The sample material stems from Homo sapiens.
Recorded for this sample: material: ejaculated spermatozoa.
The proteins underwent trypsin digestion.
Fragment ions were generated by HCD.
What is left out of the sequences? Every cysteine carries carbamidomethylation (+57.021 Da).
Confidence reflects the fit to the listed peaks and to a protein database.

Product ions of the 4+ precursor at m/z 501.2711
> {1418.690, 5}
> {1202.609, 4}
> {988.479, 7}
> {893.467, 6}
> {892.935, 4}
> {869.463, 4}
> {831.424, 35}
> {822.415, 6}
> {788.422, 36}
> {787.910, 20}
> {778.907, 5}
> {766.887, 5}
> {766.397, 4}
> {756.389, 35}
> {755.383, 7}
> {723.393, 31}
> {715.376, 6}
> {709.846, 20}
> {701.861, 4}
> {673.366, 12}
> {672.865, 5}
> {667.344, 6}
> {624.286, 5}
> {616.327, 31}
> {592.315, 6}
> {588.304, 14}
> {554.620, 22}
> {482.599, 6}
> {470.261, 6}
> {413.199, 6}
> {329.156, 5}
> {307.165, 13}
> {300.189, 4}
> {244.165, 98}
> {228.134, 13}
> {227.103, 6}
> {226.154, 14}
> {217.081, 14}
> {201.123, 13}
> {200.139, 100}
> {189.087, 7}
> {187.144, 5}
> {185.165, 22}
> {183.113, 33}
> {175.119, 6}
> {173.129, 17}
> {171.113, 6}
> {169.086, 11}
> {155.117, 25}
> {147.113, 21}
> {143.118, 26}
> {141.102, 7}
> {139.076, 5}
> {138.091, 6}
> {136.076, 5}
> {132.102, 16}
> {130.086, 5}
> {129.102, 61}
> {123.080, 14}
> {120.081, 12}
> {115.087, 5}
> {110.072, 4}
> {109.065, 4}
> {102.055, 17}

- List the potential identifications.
  NLLSETIFKRDQSPEPK
Estimated confidence: 99%

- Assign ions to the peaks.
  102.06: imm E | 120.08: imm F | 129.10: y1-H2O | 130.09: y1-NH3 | 147.11: y1 | 173.13: internal LS-CO | 183.11: internal LS-H2O | 189.09: internal SE-CO | 200.14: a2 | 201.12: internal LS | 217.08: internal SE | 226.15: y2-H2O | 227.10: internal PE | 228.13: b2 | 244.17: y2 | 470.26: y4 | 482.60: b12(3+) | 554.62: y14(3+) | 592.32: y15(3+) | 616.33: y10(2+) | 667.34: y6-H2O | 672.87: y11(2+) | 723.39: b12(2+) | 778.91: y13-H2O(2+) | 787.91: y13(2+) | 822.42: y14-H2O(2+) | 831.42: y14(2+)

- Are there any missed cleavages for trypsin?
  2; cleavage was missed after K9 and R10.

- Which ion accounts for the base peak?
  That peak, m/z 200.139, is a2: the first 2 residues (NL), charge 1+, minus CO.

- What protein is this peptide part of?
  A-kinase anchor protein 3 (AKAP3, O75969), residues 600 to 616.